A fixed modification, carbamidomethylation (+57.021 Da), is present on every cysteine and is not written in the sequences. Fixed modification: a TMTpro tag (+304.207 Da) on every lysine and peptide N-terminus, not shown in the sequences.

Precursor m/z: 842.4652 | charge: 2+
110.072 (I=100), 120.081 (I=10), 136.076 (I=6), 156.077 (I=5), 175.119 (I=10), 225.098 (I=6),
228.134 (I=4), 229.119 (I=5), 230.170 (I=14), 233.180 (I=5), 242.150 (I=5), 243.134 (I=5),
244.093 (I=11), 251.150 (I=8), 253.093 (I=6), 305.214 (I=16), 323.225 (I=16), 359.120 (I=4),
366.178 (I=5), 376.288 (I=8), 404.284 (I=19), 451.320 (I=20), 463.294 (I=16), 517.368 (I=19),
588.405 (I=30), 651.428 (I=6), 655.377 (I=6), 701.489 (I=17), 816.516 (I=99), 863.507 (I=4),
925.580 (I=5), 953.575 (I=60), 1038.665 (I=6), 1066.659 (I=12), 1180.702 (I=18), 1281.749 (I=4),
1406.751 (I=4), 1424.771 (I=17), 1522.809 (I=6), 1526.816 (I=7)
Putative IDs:
#1 VLAIDHLNEDQL (confidence 0.99)
Modified residues: only the fixed ones
Elemental formula: C68[13C]7H123N17[15N]2O24
Precursor mass error: -0.3 ppm
From protein: Troponin T, cardiac muscle (TNNT2, P45379)
Protein positions: 228-239
Protein's organism: Homo sapiens
Precursor neutral mass: 1682.916 Da
Termini: one end was not made by the enzyme
Order not fixed by the main ion series: Q11-L12
Ion assignments:
| m/z | ion |
|---|---|
| 404.284 | b1 |
| 517.368 | b2 |
| 588.405 | b3 |
| 701.489 | b4 |
| 816.516 | b5 |
| 953.575 | b6 |
| 1066.659 | b7 |
| 1180.702 | b8 |
| 655.377 | b9^2+ |
| 1424.771 | b10 |
| 242.150 | y2-H2O |
| 243.134 | y2-NH3 |
| 1406.751 | b10-H2O |
| 376.288 | a1 |
| 925.580 | a6 |
| 1038.665 | a7 |
| 225.098 | internal-DH-CO |
| 228.134 | internal-LN |
| 229.119 | internal-ID |
| 244.093 | internal-NE |
| 251.150 | internal-HL |
| 253.093 | internal-DH |
| 359.120 | internal-NED |
| 366.178 | internal-IDH |
| 110.072 | immonium H |
| 305.214 | whole tag |

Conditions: The sample derives from Homo sapiens. Protease for the digest: trypsin. Instrument for these spectra: Q Exactive HF-X. Peaks come from MaxQuant's processed lists, in which most multiply charged fragments are given as 1+.